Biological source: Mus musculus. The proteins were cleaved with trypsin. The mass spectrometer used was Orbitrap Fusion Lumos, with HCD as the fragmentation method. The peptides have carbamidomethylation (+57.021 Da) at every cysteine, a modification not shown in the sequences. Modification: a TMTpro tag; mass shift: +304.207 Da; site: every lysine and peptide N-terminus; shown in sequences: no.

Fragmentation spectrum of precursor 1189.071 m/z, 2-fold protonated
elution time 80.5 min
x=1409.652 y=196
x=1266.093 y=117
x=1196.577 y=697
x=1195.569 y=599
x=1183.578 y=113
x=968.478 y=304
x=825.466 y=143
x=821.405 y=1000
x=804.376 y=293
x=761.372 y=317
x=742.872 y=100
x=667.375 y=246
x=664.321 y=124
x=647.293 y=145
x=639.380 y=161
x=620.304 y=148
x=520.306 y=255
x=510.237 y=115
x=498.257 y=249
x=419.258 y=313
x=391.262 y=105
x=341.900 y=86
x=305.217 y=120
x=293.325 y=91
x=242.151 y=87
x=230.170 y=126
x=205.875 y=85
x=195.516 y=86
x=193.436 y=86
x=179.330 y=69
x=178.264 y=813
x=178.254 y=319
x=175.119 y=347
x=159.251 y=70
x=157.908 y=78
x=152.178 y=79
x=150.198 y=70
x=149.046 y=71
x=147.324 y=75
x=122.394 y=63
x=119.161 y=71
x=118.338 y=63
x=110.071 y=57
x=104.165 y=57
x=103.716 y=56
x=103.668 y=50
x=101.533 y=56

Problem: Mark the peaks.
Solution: 175.119 = y1 +R | 498.257 = y3 +WH | 821.405 = y6 +PPE | 1195.569 = y10 | 1409.652 = y12 +VD | 419.258 = b1 +N | 520.306 = b2 +T | 667.375 = b3 +F | 968.478 = b5 +WD | 804.376 = y6-17 | 647.293 = y11-17^2+ | 391.262 = a1 | 639.380 = a3 | 510.237 = internal PPEW | 110.071 = imm(H) | 305.217 = tag ion | 1196.577 = y10 isotope

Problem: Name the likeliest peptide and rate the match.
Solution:
* NTFWDVDGSMVPPEWHR (prob. 99%)